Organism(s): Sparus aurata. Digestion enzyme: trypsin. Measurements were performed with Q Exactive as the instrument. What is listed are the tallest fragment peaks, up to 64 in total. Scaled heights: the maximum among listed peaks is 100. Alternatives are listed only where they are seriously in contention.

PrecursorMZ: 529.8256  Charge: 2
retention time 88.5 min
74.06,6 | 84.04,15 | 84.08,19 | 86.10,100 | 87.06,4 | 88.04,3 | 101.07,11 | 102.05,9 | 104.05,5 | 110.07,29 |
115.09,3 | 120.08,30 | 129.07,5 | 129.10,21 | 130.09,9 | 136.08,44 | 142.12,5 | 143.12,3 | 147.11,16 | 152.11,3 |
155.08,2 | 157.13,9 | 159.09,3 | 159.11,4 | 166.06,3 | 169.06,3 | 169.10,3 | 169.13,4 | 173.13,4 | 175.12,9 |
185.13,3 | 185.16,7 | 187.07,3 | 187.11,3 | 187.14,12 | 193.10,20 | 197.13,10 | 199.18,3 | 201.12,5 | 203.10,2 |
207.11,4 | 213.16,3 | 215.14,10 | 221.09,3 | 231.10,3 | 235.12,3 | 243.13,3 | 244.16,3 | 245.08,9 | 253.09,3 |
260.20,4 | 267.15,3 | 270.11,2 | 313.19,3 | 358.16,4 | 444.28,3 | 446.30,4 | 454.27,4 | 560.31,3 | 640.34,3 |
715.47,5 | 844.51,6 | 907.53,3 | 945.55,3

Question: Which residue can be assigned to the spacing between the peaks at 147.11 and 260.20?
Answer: Gap 113.09: leucine or isoleucine (L/I), residue mass 113.08.

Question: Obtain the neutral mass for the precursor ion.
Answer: 1057.637 Da. Working: subtract the proton mass 1.00728 from the m/z, then multiply by 2.

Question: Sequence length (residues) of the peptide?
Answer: Its length is 10 residues.

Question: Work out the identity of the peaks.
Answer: 147.11 y1, 260.20 y2, 446.30 y4, 715.47 y7, 844.51 y8, 945.55 y9, 215.14 b2, 129.10 y1-H2O, 130.09 y1-NH3, 197.13 b2-H2O, 187.14 a2, 74.06 Imm-T, 84.04 Imm-E-H2O, 84.08 Imm-K-NH3, 86.10 Imm-L/I, 102.05 Imm-E

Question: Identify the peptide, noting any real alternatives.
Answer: LTEGLVSVLK
Match confidence: firm
Lower-ranked matches: n/a

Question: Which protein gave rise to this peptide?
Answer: Proline, glutamate and leucine rich protein 1 (pelp1, A0A671XEJ1), residues 15 to 24.

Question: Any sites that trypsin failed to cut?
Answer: No.